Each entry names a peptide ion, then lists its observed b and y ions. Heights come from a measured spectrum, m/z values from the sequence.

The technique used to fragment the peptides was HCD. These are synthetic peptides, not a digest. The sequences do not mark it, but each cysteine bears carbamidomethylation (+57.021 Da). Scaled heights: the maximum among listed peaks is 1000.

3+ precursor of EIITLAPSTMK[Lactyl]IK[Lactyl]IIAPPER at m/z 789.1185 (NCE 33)
Mz=175.119; relInt=84; id=y1
Mz=243.134; relInt=4; id=b2
Mz=249.637; relInt=28; id=y4^2
Mz=285.156; relInt=2; id=y5^2
Mz=304.162; relInt=7; id=y2
Mz=401.214; relInt=48; id=y3
Mz=498.267; relInt=1000; id=y4
Mz=569.304; relInt=389; id=y5
Mz=654.898; relInt=3; id=y10^2
Mz=682.388; relInt=342; id=y6
Mz=795.472; relInt=260; id=y7
Mz=842.484; relInt=2; id=b14^2
Mz=862.984; relInt=35; id=y14^2
Mz=898.503; relInt=10; id=y15^2
Mz=995.588; relInt=340; id=y8
Mz=1108.672; relInt=228; id=y9
Mz=1308.789; relInt=124; id=y10
Mz=1439.829; relInt=53; id=y11
Mz=1540.877; relInt=30; id=y12
Mz=1627.909; relInt=30; id=y13
Mz=1724.962; relInt=38; id=y14
Mz=1795.999; relInt=2; id=y15

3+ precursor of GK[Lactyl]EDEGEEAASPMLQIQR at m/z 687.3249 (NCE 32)
Mz=175.119; relInt=410; id=y1
Mz=258.145; relInt=396; id=b2
Mz=303.178; relInt=82; id=y2
Mz=344.643; relInt=39; id=b6^2
Mz=387.187; relInt=123; id=b3
Mz=409.164; relInt=37; id=b7^2
Mz=416.262; relInt=210; id=y3
Mz=443.252; relInt=451; id=y7^2
Mz=473.685; relInt=98; id=b8^2
Mz=486.768; relInt=81; id=y8^2
Mz=502.214; relInt=152; id=b4
Mz=509.204; relInt=45; id=b9^2
Mz=544.320; relInt=258; id=y4
Mz=544.723; relInt=18; id=b10^2
Mz=622.327; relInt=49; id=y11^2
Mz=631.257; relInt=120; id=b5
Mz=657.404; relInt=297; id=y5
Mz=686.848; relInt=158; id=y12^2
Mz=715.359; relInt=5; id=y13^2
Mz=758.827; relInt=8; id=b14^2
Mz=788.445; relInt=180; id=y6
Mz=817.321; relInt=165; id=b7
Mz=885.497; relInt=1000; id=y7
Mz=946.364; relInt=162; id=b8
Mz=972.530; relInt=296; id=y8
Mz=1017.401; relInt=119; id=b9
Mz=1043.567; relInt=147; id=y9
Mz=1088.438; relInt=35; id=b10
Mz=1114.604; relInt=35; id=y10
Mz=1175.470; relInt=12; id=b11
Mz=1243.646; relInt=3; id=y11

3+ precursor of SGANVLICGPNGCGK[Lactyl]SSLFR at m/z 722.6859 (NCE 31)
Mz=145.061; relInt=68; id=b2
Mz=175.119; relInt=1000; id=y1
Mz=216.098; relInt=176; id=b3
Mz=322.187; relInt=196; id=y2
Mz=330.141; relInt=287; id=b4
Mz=405.229; relInt=9; id=y6^2
Mz=429.209; relInt=133; id=b5
Mz=435.271; relInt=141; id=y3
Mz=522.303; relInt=126; id=y4
Mz=542.293; relInt=107; id=b6
Mz=609.336; relInt=325; id=y5
Mz=655.377; relInt=101; id=b7
Mz=676.325; relInt=206; id=y12^2
Mz=756.340; relInt=13; id=y13^2
Mz=809.452; relInt=89; id=y6
Mz=866.473; relInt=273; id=y7
Mz=869.424; relInt=76; id=y15^2
Mz=1083.525; relInt=80; id=y9
Mz=1140.547; relInt=182; id=b12
Mz=1294.621; relInt=9; id=y11
Mz=1351.642; relInt=60; id=y12